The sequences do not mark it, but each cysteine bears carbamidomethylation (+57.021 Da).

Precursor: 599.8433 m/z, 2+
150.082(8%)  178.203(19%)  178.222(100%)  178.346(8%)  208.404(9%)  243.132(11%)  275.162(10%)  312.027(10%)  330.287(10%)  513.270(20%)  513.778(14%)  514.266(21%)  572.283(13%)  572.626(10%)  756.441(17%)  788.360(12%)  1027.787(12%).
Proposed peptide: ELLSPGVK(+114.04)NK
Estimated probability: 55%
Other candidates: something unlisted (prob. 45%)
Marked peaks: 243.132 [b(2)] | 756.441 [y(6)]

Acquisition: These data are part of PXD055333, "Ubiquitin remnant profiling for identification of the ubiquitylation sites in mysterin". The sample originates from Homo sapiens. Sample conditions: strain: HEK293T; material: cells; genotype: mysterin RING finger and ATPase mutant (H4014N/K2426A/K2775A) overexpression; extract: K-ε-GG ubiquitin remnant peptide enrichment. Proteins were digested with trypsin. Spectra were acquired by HCD fragmentation; the instrument was Orbitrap Fusion Lumos.